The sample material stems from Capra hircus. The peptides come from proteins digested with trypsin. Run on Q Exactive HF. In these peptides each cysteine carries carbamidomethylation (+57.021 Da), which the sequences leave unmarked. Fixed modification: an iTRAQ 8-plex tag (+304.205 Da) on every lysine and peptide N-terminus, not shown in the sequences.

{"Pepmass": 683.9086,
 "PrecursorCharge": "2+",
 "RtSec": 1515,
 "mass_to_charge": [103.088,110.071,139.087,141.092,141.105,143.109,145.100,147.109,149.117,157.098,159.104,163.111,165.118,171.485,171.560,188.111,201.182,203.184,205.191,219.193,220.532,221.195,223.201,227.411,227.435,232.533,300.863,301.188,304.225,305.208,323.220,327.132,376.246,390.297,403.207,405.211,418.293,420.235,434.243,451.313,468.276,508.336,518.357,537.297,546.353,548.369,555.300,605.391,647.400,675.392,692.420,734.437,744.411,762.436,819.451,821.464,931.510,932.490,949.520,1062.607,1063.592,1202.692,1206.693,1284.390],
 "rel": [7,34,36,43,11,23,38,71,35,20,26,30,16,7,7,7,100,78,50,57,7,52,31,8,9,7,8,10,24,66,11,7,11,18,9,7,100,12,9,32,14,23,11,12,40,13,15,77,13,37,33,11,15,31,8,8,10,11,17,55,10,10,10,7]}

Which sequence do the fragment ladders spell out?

The 2+ precursor ion, m/z 683.9086, has neutral mass 1365.803 Da.

y series, C-terminal end first, starting from the mass of water plus a proton (19.018):
y1 451.313: +432.295 = K(+304.21)
y2 508.336: +57.023 = G
y3 605.391: +97.055 = P
y4 692.420: +87.029 = S
y5 821.464: +129.044 = E
y6 949.520: +128.056 = Q
What is left from the last y ion to MH+: 417.29 = L/I with the terminal +304.21

b ions, from the N-terminus, starting at a proton (1.007):
b1 418.293: +417.286 = L/I with the terminal +304.21
b2 546.353: +128.060 = Q
b3 675.392: +129.039 = E
b4 762.436: +87.044 = S
Last b ion to MH+ minus water: 586.36 = a gap, left open

The peptide in the match is IQESPGK, at 1365.808 Da by calculation. Caveat: nothing in these steps tells L from I.

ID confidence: 95%
Interpreted peaks: tag ion = 305.208, a1 = 390.297, b1 = 418.293, y1 = 451.313, y2 = 508.336, a2 = 518.357, b2 = 546.353, y3 = 605.391, a3 = 647.400, b3 = 675.392, y4 = 692.420, b4-H2O = 744.411, b4 = 762.436, y5 = 821.464, y6-H2O = 931.510, y6-NH3 = 932.490, y6 = 949.520